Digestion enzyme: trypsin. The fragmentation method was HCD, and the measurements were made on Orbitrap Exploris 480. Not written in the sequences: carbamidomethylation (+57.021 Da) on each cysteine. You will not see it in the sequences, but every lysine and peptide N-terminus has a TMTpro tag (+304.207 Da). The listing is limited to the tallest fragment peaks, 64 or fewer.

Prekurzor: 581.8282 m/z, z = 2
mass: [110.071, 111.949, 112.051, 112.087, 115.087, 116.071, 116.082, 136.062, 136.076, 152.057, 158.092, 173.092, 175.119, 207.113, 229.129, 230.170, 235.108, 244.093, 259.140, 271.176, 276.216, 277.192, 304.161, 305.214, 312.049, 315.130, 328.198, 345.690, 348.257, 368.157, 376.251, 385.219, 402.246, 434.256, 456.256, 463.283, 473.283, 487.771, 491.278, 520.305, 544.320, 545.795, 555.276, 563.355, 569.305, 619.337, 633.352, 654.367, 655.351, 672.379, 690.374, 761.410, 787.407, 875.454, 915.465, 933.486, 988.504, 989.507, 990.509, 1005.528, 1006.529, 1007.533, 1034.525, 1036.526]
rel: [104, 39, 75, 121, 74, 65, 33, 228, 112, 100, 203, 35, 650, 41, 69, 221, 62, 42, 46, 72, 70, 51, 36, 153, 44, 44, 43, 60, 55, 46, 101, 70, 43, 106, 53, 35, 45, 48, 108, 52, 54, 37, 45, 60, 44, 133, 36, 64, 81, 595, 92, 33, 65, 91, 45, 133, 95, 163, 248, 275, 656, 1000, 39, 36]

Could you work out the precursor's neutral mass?
1161.642 Da, found by subtracting 1.00728 from the m/z and multiplying the difference by 2.

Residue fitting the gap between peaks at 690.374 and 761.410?
Spacing 71.036 -> alanine (A), residue mass 71.037.

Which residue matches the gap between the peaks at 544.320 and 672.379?
It works out to 128.059, which fits glutamine (Q) (residue mass 128.059).

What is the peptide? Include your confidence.
ADQAAGGLR [99%]

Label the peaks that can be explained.
y1: 175.119
y7: 672.379
y1-NH3: 158.092
whole tag: 305.214
b3: 619.337
imm(R-NH3): 112.087
b2: 491.278
b1: 376.251
b4: 690.374
b7: 875.454
y7-NH3: 655.351
y2-NH3: 271.176
y4-NH3: 385.219
y8: 787.407
a1: 348.257
y6: 544.320
y5-NH3: 456.256
y5: 473.283
internal DQA: 315.130
y3-NH3: 328.198
y4: 402.246
a2: 463.283
b5: 761.410

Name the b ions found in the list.
b1, b2, b3, b4, b5 and b7.

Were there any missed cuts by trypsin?
Zero missed sites.

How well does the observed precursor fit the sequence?
We calculate m/z 581.8286, so the error is -0.7 ppm.

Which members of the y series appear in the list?
y1, y4, y5, y6, y7 and y8.